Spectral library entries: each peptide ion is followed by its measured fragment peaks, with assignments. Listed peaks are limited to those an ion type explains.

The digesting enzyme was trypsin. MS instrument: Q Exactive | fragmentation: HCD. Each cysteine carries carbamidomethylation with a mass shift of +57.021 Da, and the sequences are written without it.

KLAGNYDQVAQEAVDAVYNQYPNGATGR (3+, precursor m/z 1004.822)
228.133|9[int. QV]  232.140|13[y_2]  258.107|8[int. QE]
286.139|11[int. AVD]  329.144|12[int. AQE]  333.186|11[y_3]
406.169|10[int. YNQ]  461.246|19[y_5]  659.325|22[b_12++]
672.338|100[y_7]  686.331|10[b_13-NH3++]  694.842|18[b_13++]
735.361|14[b_14-H2O++]  801.889|17[b_15++]  835.402|44[y_8]
837.403|19[b_16++]  946.432|9[y_9-NH3]  963.463|18[y_9]
989.507|18[b_9]  1060.524|21[b_10]  1077.503|39[y_10]
1089.524|11[b_20++]  1188.600|11[b_11]  1223.533|13[y_11-NH3]
1240.566|60[y_11]  1317.632|11[b_12]  1339.635|16[y_12]
1388.669|8[b_13]  1410.656|10[y_13]  1487.740|8[b_14]
1488.743|9[b_14 13C]  1525.694|34[y_14]  1772.877|13[b_17]
Match probability: 99%

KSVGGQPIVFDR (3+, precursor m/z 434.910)
101.071|7[imm. Q]  120.080|29[imm. F]  158.092|3[y_1-NH3]
175.118|37[y_1]  183.148|40[int. PI-CO]  211.143|8[int. PI]
235.107|59[int. FD-CO]  243.108|3[int. GGQ]  263.101|15[int. FD]
273.119|7[y_2-NH3]  279.154|6[b_6++]  315.201|3[b_3]
342.173|3[int. VGGQ]  373.712|19[y_6++]  420.185|3[y_3-NH3]
429.246|9[b_5]  437.212|33[y_3]  519.250|5[y_4-NH3]
536.280|100[y_4]  539.289|5[b_6-H2O]  540.275|17[b_6-NH3]
557.302|72[b_6]  649.357|12[y_5]  654.354|3[b_7]
746.415|24[y_6]  767.432|7[b_8]
Match probability: 99%

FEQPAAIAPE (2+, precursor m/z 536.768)
84.045|8[imm. E-H2O]  86.097|66[imm. L/I]  101.071|10[imm. Q]
102.055|4[imm. E]  120.081|39[imm. F]  141.102|3[int. PA-CO]
157.133|28[int. AI-CO]  169.097|8[int. PA]  185.128|12[int. AI]
240.133|12[int. PAA]  245.112|100[y_2]  249.122|3[a_2]
277.118|5[b_2]  316.149|12[y_3]  353.216|6[int. PAAI]
405.171|5[b_3]  424.255|5[int. PAAIA]  644.297|6[b_6]
757.388|3[b_7]  810.415|8[b_8-H2O]  828.427|3[b_8]
Match probability: 95%